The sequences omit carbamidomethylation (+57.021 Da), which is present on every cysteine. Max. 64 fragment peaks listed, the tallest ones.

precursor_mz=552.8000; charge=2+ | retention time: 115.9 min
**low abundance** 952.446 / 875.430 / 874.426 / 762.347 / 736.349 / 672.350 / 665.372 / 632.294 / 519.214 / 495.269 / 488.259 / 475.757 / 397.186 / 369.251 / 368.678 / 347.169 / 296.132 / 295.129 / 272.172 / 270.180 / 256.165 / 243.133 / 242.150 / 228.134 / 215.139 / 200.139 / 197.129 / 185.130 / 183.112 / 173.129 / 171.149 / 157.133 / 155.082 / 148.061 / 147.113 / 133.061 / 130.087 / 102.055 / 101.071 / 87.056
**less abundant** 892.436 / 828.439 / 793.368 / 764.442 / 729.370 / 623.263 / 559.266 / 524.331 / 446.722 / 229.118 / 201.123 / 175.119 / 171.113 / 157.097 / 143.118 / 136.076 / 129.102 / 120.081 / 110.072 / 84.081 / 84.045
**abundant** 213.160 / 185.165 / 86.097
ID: LVVGLGM(+15.99)M(+15.99)PR (prob. 99%)
Molecular formula: C47H85N13O13S2; Calculated mass: 1103.5831 Da; Cleavages seen: 6 of 9; Observed mass: 1103.585 Da; Residues the ladder does not order: L1-V2, G6-M8
Explained peaks:
175.119 y1
272.172 y2
623.263 y5
736.349 y6
368.678 y6++
793.368 y7
397.186 y7++
892.436 y8
446.722 y8++
213.160 b2
369.251 b4
559.266 y5-CH4SO
672.350 y6-CH4SO
729.370 y7-CH4SO
828.439 y8-CH4SO
185.165 a2
129.102 int VG-CO
143.118 int GL-CO
157.097 int VG
171.113 int GL
228.134 int GLG
256.165 int VVG
270.180 int VGL
86.097 imm(L/I)

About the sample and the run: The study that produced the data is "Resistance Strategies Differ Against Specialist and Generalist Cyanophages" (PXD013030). Recorded for this sample: organism: Synechococcus; treatment: cyanophage infection. The proteins had been digested by trypsin. Mass spectrometer Q Exactive, fragmentation HCD.